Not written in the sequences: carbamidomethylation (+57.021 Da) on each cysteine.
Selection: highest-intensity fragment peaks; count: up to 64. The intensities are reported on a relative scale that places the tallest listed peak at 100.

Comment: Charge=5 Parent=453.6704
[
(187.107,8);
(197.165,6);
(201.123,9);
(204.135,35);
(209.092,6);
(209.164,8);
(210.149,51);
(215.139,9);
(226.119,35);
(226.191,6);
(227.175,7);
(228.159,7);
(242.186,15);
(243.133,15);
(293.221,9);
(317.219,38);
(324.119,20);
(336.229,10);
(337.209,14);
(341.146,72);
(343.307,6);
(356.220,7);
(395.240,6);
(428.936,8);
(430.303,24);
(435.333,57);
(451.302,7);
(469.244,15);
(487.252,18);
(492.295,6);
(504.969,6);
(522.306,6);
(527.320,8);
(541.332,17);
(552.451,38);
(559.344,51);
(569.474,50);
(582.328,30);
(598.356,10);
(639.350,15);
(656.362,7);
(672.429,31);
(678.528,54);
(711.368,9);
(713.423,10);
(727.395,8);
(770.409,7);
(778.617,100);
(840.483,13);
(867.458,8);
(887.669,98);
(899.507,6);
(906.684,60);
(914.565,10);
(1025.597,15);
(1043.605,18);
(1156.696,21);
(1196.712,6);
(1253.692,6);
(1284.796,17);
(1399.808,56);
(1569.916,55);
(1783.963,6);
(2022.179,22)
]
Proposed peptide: not identified
Measured neutral mass: 2263.316 Da

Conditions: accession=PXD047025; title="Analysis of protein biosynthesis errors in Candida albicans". Organism(s): Candida albicans. Glass-bead lysis, then 12% SDS-PAGE with 8 gel fractions per lane and in-gel tryptic digestion. C18 nanoLC with a 92 min gradient on a Q Exactive, DDA top-10 HCD. Reinjections used exclusion lists of the most abundant peptides. Experimental condition: strain: T0; genotype: wild type; material: cells; medium: YPD; time: exponential phase (OD 1.0-1.5). Peptides were produced with trypsin as the protease. Instrument of acquisition: Q Exactive.